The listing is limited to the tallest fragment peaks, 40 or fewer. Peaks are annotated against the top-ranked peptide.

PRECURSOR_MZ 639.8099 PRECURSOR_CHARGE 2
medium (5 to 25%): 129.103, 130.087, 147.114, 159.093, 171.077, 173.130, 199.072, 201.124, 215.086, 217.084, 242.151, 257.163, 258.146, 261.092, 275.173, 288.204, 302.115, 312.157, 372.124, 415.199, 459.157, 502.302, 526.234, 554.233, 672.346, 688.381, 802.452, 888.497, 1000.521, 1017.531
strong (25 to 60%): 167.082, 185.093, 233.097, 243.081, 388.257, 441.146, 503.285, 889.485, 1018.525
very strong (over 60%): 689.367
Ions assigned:
mz,ion
129.103,y1-18
130.087,y1-17
147.114,y1
159.093,imm W
173.130,int SI-28
199.072,int ES-18
201.124,int SI
217.084,int ES
233.097,a2
242.151,int LQ
243.081,b2-18
257.163,y2-18
258.146,y2-17
261.092,b2
275.173,y2
302.115,int WN[Deamidated]
372.124,b3-18
388.257,y3
415.199,int IWN[Deamidated]
459.157,b4-18
503.285,y4
689.367,y5
802.452,y6
889.485,y7
1000.521,y8-18
1018.525,y8
Interpretation: EMESIWN[Deamidated]LQK (prob. 99%)
Precursor error: +7.1 ppm
Protein: FMR1-interacting protein NUFIP2 (NUFIP2, Q7Z417)
Protein positions: 668-677
Observed mass: 1277.605 Da
Residues whose order the peaks leave open: E1-M2

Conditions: The analysed material came from Homo sapiens. Proteolysis: trypsin. Fragmentation = HCD.